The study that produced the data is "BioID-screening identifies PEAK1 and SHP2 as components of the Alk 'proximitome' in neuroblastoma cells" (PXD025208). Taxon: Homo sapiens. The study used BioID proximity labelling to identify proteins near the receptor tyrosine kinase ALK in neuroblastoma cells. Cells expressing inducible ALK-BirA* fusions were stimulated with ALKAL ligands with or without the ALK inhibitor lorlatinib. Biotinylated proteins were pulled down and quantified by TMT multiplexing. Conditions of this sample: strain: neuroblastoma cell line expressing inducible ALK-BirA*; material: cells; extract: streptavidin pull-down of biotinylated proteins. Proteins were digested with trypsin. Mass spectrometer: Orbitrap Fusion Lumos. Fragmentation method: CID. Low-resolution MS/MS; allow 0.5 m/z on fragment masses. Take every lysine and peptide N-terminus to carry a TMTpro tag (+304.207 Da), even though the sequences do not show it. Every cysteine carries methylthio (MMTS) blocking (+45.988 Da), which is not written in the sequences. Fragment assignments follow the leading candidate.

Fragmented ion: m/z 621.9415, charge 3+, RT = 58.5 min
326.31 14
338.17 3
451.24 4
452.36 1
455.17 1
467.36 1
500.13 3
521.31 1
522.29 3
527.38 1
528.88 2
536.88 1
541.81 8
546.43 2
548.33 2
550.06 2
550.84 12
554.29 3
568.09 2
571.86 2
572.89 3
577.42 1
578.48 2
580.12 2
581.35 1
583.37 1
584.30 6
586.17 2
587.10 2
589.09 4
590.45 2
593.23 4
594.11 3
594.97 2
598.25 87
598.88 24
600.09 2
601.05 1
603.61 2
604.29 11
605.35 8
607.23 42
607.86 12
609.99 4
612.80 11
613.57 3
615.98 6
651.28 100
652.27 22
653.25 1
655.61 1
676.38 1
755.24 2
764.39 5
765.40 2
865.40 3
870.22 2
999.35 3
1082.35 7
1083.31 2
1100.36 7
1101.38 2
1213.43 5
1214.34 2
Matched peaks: 651.28 [y5] | 598.25 [b8-H2O²⁺] | 607.23 [b8²⁺] | 652.27 [y5 M+1] | 326.31 [y5²⁺] | 550.84 [b7²⁺] | 612.80 [y10²⁺] | 541.81 [b7-H2O²⁺] | 1100.36 [b7] | 1082.35 [b7-H2O] | 1213.43 [b8] | 764.39 [y6] | 865.40 [y7] | 500.13 [b6²⁺] | 338.17 [y2] | 554.29 [y4] | 999.35 [b6] | 1214.34 [b8 M+1] | 1083.31 [b7-H2O M+1] | 1101.38 [b7 M+1] | 765.40 [y6 M+1]
Likeliest peptide: CGEDDETIPSEYR
Reliability: very high
Alternatives: none in contention
Elemental formula: C70[13C]7H119N17[15N]2O30S2
Precursor error: +2.1 ppm
Matched intensity: 71%
Bond coverage: 6 of 12
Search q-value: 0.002
Taxon: Homo sapiens
Precursor neutral mass: 1862.803 Da